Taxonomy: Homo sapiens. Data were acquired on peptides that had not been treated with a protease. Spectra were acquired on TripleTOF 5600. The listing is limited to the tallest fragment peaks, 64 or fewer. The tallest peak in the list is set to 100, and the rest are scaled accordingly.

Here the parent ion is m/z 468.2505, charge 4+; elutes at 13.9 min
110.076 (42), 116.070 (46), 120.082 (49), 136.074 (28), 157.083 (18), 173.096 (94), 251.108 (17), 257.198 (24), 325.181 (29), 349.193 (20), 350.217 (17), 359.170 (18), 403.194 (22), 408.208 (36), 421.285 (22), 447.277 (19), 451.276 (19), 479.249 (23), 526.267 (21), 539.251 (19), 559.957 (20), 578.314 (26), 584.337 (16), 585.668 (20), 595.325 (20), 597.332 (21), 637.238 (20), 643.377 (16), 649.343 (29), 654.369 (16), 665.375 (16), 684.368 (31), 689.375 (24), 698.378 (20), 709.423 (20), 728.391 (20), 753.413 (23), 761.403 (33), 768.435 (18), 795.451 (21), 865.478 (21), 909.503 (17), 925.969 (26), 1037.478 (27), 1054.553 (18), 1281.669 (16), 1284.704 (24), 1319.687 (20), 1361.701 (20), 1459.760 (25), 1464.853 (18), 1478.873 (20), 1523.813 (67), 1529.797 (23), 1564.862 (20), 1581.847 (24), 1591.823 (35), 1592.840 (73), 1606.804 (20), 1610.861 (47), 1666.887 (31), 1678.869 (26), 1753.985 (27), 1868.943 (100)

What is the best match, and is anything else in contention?
RNHLGAFLIRESESSPG - 0.99

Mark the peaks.
120.08  Imm-F
136.07  b2++
173.10  y2
325.18  b6++
408.21  b3
578.31  b5
649.34  b6
654.37  b11++
689.38  b12-NH3++
753.41  b13-H2O++
909.50  b8
1523.81  b13
1581.85  y15-H2O
1592.84  b14-H2O
1610.86  b14

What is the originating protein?
GRB2-related adapter protein-like (GRAPL, Q8TC17), residues 77 to 93; it is shared, with other genes numbering 1.

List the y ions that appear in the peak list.
y2.

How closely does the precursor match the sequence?
Using the theoretical m/z of 468.2446, one obtains an error of +12.6 ppm.

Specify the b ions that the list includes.
b2, b3, b5, b6, b8, b11, b13 and b14.